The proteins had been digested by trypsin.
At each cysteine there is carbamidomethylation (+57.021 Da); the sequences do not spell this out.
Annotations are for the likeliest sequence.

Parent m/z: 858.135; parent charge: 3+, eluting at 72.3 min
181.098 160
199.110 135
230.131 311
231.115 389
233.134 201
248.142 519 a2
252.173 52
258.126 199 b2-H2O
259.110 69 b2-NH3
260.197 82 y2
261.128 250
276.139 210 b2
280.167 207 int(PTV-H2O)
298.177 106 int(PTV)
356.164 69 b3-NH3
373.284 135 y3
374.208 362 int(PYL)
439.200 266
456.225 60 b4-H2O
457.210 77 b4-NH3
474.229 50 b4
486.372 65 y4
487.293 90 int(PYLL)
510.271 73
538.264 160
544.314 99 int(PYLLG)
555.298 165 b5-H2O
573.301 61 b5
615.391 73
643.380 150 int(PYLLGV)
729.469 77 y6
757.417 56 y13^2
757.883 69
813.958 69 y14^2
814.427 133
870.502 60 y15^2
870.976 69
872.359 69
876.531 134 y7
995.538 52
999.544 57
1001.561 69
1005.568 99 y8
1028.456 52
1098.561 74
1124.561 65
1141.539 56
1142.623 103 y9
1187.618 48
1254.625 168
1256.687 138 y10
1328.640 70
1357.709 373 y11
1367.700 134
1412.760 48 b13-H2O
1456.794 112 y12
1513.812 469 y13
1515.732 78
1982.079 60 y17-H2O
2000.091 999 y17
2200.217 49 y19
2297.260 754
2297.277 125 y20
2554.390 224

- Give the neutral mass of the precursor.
  Neutral mass: 2571.383 Da; formula: (m/z − 1.00728) × 3.

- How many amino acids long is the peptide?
  Residue count: 22.

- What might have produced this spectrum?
  QFPTVPYLLGVTNHEFGWLLLK (very high, 99%)

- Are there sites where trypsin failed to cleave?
  The peptide contains none.

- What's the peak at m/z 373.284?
  Peak m/z 373.284 -> y3: the last 3 residues (LLK), charge 1+.

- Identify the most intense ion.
  m/z 2000.091 is y17: the last 17 residues (PYLLGVTNHEFGWLLLK), charge 1+.

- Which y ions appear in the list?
  y2, y3, y4, y6, y7, y8, y9, y10, y11, y12, y13, y14, y15, y17, y19 and y20.